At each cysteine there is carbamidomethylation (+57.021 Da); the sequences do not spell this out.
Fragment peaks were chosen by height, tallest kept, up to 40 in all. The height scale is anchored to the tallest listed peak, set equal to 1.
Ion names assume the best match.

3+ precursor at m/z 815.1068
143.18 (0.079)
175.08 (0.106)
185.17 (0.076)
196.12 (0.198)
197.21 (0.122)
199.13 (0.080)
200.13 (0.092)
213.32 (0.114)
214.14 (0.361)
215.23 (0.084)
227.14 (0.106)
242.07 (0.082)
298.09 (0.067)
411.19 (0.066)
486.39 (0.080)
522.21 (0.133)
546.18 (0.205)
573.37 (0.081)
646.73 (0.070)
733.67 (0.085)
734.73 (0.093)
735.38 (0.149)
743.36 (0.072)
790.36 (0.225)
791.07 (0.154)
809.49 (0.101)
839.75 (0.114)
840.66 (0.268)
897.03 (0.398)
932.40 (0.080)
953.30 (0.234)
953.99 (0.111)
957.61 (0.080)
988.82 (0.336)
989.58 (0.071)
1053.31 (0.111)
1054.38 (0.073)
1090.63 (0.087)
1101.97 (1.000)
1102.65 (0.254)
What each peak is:
mz,ion
175.08,y1+ +R
1090.63,y9+
546.18,y9++
733.67,y12++ +PYD
790.36,y13++ +N
839.75,y14++ +V
953.30,y16++ +LL
988.82,y17++ +A
1053.31,y18++ +E
1101.97,y19++ +P
734.73,y19+++
242.07,b2+ +QL
522.21,b5-NH3+
214.14,a2+
809.49,prec-H2O+++
Rank 1: QLPEALLVNPYDRFEVAEAIR (probable)
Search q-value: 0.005; Taxon: Methylorubrum extorquens; Neutral mass: 2442.299 Da

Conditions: The sample derives from Methylorubrum extorquens PA1. The sample: strain: PA1; material: bacterial cells. enzyme=trypsin. Fragmentation was carried out by HCD, with Orbitrap Fusion as the instrument. Fragment m/z values are accurate only to about 0.5.